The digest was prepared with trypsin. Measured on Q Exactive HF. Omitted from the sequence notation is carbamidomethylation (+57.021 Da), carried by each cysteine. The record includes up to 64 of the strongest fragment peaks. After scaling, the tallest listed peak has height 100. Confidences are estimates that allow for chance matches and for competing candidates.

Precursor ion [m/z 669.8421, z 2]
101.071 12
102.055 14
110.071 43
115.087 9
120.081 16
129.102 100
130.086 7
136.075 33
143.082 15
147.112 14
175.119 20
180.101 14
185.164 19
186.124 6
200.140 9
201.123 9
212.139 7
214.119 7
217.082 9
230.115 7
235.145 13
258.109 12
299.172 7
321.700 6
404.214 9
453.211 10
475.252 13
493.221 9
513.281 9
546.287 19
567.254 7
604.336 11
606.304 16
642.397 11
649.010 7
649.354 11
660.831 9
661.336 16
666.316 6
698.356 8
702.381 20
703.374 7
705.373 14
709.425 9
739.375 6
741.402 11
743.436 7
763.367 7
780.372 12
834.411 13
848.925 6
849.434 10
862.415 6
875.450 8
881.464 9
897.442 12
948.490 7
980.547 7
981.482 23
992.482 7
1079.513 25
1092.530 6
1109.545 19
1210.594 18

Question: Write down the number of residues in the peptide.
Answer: Residues: 11.

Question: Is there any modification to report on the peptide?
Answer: No reportable modification.

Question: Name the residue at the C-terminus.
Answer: It is arginine (R).

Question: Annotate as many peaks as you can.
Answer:
  101.071 immonium Q
  102.055 immonium E
  120.081 immonium F
  175.119 y1
  212.139 b2-H2O
  493.221 y4
  606.304 y5
  661.336 parent-NH3++
  705.373 y6
  834.411 y7
  981.482 y8
  1092.530 y9-NH3
  1109.545 y9
  1210.594 y10

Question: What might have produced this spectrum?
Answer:
* KTQFEVLTGCR, probability 90%

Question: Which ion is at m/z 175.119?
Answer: The peak at m/z 175.119 is y1: the last residue (R), charge 1+.

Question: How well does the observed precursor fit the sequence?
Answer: The theoretical value, m/z 669.8454, yields a relative error of -4.9 ppm.

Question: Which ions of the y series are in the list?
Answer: y1, y4, y5, y6, y7, y8, y9 and y10.